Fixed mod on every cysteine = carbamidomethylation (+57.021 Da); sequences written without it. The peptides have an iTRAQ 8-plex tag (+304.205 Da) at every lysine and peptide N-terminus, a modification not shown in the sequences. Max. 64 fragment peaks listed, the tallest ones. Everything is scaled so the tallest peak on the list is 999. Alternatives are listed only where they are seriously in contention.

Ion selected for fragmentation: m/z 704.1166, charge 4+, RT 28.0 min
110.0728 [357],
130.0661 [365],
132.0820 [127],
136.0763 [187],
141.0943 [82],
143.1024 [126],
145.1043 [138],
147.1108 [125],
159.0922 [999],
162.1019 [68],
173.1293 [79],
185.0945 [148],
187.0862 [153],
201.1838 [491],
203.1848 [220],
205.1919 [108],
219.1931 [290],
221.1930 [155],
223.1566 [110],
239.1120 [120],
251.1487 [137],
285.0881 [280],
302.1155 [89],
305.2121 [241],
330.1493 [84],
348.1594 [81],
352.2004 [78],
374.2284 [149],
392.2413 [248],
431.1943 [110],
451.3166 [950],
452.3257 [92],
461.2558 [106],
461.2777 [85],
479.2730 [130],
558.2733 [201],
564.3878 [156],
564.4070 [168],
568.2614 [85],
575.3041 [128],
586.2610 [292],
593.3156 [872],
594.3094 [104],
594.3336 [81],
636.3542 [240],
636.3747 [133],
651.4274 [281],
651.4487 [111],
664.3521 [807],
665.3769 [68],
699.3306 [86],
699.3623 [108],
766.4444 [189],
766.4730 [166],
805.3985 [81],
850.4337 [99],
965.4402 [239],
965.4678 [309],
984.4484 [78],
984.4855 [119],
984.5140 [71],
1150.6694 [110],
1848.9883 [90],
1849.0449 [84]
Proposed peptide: SSNAWDPSYTHIGIDVN[Deamidated]SIK (0.98)
Molecular formula: C111[13C]14H193N31[15N]2O40
Monoisotopic mass: 2812.4493 Da
Explained intensity: 55%
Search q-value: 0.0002
Protein match: Lectin (Ahy_B09g098987, A0A444XSL0)
Protein positions: 154-173
Residues the ladder does not order: P7-I12, G13-V16
Fragment annotation: 110.07: H immonium | 136.08: Y immonium | 159.09: W immonium | 239.11: internal TH | 251.15: internal HI | 305.21: cleaved tag | 392.24: b1 | 451.32: y1 | 461.26: b2-H2O | 479.27: b2 | 564.41: y2 | 575.30: b3-H2O | 586.26: internal PSYTH | 593.32: b3 | 636.35: a4 | 651.43: y3 | 664.35: b4 | 766.44: y4 | 850.43: b5 | 965.47: b6 | 1150.67: y8 | 1848.99: y14

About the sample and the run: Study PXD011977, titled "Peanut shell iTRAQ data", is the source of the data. The sample is from Arachis hypogaea. Recorded for this sample: run type: fraction series; material: shell; extract: high-pH reversed-phase peptide fraction; itraq channels: mixed treatment conditions. The protease here was trypsin. Analysis was carried out on TripleTOF 5600.